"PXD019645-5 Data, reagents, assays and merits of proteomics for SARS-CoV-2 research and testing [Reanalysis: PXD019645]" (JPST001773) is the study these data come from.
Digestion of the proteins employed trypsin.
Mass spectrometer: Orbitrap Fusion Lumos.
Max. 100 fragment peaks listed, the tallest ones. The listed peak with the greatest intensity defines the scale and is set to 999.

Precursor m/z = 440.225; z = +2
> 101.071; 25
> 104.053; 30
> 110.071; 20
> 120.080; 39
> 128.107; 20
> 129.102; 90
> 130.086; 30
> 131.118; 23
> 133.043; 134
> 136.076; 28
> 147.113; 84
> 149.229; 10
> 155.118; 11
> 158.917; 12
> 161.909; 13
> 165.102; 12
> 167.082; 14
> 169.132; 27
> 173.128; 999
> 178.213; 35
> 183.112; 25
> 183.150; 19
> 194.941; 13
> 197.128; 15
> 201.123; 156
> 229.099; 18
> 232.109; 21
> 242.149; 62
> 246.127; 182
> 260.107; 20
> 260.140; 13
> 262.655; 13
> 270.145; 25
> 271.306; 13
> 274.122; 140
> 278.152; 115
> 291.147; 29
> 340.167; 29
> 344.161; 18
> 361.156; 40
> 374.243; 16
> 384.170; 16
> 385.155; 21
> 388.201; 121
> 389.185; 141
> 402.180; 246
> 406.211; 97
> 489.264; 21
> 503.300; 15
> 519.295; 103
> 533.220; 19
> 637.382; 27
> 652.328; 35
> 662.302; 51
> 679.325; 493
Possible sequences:
#1 SLC[Carbamidomethyl]IQMK (confidence 95%)
Formula: C36H66N10O11S2; Matched intensity: 85%; Cleavages seen: 5 of 6; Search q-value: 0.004
What each peak is:
imm(Q) 101.071
imm(M) 104.053
y1-H2O 129.102
y1-NH3 130.086
imm(C(cam)) 133.043
y1 147.113
a2 173.128
b2-H2O 183.112
b2 201.123
QM-CO internal 232.109
IQ internal 242.149
LC[Carbamidomethyl]-CO internal 246.127
QM internal 260.107
LC[Carbamidomethyl] internal 274.122
y2 278.152
y5^2 340.167
b3 361.156
y3-H2O 388.201
y3-NH3 389.185
C[Carbamidomethyl]IQ internal 402.180
y3 406.211
y4 519.295
C[Carbamidomethyl]IQM internal 533.220
y5-NH3 662.302
y5 679.325